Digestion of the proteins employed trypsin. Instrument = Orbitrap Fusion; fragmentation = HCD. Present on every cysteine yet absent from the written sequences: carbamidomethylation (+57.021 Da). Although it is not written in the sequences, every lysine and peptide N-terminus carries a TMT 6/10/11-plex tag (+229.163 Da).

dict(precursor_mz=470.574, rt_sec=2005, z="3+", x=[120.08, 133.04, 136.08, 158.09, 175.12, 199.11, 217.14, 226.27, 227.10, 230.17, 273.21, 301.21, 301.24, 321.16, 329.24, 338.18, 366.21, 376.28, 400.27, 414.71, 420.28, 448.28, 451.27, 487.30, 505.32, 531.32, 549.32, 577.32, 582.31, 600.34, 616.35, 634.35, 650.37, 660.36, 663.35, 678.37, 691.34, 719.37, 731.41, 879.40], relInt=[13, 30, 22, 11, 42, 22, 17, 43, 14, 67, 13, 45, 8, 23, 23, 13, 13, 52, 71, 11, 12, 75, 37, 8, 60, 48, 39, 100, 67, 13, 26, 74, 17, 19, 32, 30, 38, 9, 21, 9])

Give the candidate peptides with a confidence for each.
VAMCHMIYR
Match probability: 0.99

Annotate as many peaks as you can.
* 133.04 = imm(C(cam))
* 136.08 = imm(Y)
* 158.09 = y1-NH3
* 175.12 = y1
* 230.17 = whole tag
* 301.24 = a1
* 321.16 = y2-NH3
* 329.24 = b1
* 338.18 = y2
* 400.27 = b2
* 414.71 = b5^2+
* 451.27 = y3
* 531.32 = b3
* 582.31 = y4
* 663.35 = a4
* 691.34 = b4
* 719.37 = y5
* 879.40 = y6

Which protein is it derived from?
ATP-binding cassette sub-family C member 4 (ABCC4, O15439), residues 168 to 176.

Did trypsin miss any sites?
No, none.

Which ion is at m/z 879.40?
The peak at m/z 879.40 is y6: the last 6 residues (CHMIYR), charge 1+.

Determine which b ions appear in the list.
b1, b2, b3, b4 and b5.